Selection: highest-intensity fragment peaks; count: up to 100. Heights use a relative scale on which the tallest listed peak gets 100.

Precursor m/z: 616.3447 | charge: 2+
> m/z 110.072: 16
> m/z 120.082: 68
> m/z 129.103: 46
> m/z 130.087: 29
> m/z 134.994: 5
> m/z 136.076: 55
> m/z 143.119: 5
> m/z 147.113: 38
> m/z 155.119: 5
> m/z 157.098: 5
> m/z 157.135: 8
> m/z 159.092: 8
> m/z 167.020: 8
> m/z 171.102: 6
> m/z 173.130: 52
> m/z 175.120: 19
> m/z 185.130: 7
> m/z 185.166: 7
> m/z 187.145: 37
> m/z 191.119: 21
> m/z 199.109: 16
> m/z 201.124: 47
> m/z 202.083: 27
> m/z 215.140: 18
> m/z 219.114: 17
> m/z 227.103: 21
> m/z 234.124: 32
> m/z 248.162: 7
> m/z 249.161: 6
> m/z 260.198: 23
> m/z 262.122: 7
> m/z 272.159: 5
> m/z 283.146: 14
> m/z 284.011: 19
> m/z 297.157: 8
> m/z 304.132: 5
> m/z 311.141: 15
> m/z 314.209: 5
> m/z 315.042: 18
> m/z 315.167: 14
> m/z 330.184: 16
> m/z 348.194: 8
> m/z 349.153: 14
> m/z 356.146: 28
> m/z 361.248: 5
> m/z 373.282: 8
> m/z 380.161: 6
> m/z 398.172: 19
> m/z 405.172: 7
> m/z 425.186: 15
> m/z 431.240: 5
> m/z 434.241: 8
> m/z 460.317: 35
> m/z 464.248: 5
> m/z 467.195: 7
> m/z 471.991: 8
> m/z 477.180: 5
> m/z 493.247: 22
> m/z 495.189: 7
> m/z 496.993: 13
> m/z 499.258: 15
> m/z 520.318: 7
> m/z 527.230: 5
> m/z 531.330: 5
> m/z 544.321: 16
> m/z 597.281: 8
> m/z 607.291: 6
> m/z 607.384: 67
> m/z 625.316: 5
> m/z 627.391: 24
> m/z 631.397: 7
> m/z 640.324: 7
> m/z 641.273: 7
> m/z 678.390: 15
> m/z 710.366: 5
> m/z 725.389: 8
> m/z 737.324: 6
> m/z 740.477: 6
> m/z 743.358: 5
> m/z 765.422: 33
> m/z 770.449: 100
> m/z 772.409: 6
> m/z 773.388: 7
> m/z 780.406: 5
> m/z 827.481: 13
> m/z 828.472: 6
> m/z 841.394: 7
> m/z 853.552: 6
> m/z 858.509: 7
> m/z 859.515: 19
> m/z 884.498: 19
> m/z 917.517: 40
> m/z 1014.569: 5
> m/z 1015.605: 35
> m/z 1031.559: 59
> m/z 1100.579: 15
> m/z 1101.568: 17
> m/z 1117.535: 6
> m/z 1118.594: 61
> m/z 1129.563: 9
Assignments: 147.113: y1 +K, 260.198: y2 +I, 373.282: y3 +I, 460.317: y4 +S, 607.384: y5 +F, 770.449: y6 +Y, 917.517: y7 +F, 1031.559: y8 +N, 1118.594: y9 +S, 201.124: b2 +LS, 315.167: b3 +N, 129.103: y1-H2O, 130.087: y1-NH3, 1100.579: y9-H2O, 1101.568: y9-NH3, 297.157: b3-H2O, 607.291: b5-H2O, 841.394: b7-H2O, 173.130: a2, 202.083: internal SN, 234.124: internal NF-CO, 262.122: internal NF, 283.146: internal FY-CO, 311.141: internal FY, 314.209: internal SII, 330.184: internal FSI-H2O, 348.194: internal FSI, 349.153: internal SNF, 380.161: internal YFS-H2O, 398.172: internal YFS, 425.186: internal NFY, 120.082: Imm-F, 136.076: Imm-Y
Proposed sequence: LSNFYFSIIK [confident]
Modified residues: none
Error: +8.1 ppm
Matched intensity: 57%
From protein: Isoleucine--tRNA ligase, mitochondrial (IARS2, Q9NSE4)
Residues: 794-803
Taxon: Homo sapiens

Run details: The sample was prepared from Homo sapiens. Precursor fragmentation: HCD.